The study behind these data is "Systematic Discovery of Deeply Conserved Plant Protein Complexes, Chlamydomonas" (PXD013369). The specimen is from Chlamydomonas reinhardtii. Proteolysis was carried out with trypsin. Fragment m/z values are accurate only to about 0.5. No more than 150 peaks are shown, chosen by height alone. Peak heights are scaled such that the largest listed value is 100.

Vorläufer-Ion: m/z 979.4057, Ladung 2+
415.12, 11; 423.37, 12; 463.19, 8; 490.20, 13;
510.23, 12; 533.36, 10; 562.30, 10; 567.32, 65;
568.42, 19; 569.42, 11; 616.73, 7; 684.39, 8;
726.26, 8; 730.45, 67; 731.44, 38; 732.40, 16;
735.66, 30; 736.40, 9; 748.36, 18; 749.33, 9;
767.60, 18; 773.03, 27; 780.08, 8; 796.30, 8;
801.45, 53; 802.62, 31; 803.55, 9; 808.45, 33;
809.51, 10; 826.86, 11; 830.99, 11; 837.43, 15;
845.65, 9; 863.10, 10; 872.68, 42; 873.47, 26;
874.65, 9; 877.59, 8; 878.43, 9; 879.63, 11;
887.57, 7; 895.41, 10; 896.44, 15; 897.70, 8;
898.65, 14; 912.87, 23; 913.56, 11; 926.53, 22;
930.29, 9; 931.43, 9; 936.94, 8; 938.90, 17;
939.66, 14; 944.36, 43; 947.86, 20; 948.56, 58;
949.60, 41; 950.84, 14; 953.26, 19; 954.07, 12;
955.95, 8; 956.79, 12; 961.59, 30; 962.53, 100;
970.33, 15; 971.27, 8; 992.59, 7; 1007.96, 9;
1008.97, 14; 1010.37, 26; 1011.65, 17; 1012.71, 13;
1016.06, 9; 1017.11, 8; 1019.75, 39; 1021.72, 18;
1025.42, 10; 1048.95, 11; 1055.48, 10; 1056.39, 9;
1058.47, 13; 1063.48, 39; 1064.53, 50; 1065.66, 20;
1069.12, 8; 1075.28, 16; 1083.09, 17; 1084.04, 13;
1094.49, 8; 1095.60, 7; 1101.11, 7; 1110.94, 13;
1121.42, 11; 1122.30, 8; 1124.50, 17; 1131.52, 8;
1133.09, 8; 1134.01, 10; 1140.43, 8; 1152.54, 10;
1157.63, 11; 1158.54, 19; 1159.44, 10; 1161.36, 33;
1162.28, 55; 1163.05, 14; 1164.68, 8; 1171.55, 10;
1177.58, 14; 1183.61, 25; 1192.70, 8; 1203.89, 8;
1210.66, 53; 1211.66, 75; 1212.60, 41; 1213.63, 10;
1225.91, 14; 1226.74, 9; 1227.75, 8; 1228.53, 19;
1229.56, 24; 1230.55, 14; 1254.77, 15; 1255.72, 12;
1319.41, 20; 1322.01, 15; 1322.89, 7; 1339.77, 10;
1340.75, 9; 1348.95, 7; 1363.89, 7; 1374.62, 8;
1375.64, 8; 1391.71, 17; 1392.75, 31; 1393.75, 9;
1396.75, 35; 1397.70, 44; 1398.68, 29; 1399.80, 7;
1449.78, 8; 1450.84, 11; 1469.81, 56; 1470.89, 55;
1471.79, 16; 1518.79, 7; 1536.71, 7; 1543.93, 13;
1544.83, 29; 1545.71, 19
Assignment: VDAEM[+15.9949]GEFDFAYGSFEK (0.99)
Elemental formula: C88H120N18O31S; Monoisotopic mass: 1956.8088 Da; Precursor mass error: -6.1 ppm; Intensity explained: 26%; Bond coverage: 11 of 16; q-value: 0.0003; Protein match: Carbonic anhydrase (CAH3, Q39588); Species: Chlamydomonas reinhardtii; Order not fixed by the main ion series: V1-D2, A3-M5, F15-K17
Explained peaks: y6 at 730.45, y5 at 567.32, y8 at 948.56, y10 at 1210.66, y7 at 801.45, y15(2+) at 872.68, y8 M+1 at 949.60, y9 at 1063.48, y6 M+1 at 731.44, y12 at 1396.75, y7 M+1 at 802.62, b9 at 1010.37, y5 M+1 at 568.42, b11 at 1228.53, b7 at 748.36, b12 at 1391.71, y3 at 423.37, y4 at 510.23, b10 at 1157.63, b8 at 895.41, b5 at 562.30, y11 at 1339.77, y11 M+1 at 1340.75, b7 M+1 at 749.33, y10-18 at 1192.70, b9-18 at 992.59